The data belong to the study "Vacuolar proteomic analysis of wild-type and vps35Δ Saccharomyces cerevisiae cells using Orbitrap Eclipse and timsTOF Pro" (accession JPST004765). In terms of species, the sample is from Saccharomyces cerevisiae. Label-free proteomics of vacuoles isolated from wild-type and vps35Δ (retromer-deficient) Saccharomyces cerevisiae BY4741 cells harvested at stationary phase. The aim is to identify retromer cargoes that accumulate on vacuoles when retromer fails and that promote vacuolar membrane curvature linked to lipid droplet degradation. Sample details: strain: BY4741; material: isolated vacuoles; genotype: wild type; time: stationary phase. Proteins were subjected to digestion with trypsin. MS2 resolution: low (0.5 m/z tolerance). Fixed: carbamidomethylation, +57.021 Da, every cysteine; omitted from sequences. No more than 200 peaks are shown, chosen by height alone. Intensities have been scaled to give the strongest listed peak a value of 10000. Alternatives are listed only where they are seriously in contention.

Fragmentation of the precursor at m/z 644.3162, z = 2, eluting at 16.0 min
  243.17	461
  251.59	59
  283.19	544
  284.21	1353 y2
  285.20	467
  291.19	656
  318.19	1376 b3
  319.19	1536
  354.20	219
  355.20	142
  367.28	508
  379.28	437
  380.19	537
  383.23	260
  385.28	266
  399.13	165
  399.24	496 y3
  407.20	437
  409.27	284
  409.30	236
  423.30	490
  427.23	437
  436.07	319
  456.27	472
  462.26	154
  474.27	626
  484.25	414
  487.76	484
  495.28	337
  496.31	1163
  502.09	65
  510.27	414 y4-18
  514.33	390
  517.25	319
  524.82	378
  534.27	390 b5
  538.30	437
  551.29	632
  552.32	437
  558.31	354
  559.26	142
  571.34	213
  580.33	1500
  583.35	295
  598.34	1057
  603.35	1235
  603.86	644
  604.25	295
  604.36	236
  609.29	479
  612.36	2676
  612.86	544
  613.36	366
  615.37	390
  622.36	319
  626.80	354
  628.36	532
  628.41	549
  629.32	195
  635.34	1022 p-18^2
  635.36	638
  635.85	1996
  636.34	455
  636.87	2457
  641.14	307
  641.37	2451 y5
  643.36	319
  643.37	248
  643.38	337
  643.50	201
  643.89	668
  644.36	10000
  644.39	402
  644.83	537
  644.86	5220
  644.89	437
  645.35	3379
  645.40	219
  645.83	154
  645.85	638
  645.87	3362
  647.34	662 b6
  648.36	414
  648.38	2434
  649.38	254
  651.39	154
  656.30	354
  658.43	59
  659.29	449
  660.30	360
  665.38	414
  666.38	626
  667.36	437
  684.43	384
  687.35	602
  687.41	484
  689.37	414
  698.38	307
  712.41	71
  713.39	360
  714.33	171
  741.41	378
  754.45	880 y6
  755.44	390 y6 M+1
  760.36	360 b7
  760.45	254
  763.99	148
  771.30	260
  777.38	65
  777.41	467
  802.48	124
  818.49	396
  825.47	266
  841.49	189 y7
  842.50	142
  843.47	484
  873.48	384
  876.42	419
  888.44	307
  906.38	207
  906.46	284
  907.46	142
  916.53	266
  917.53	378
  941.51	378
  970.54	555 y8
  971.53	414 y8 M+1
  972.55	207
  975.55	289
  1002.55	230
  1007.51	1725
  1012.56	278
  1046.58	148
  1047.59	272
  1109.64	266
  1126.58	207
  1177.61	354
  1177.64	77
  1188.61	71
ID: M(ox)GIESLLEDHK (0.98)
Bonds covered: 7 of 10
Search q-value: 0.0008
Organism: Saccharomyces cerevisiae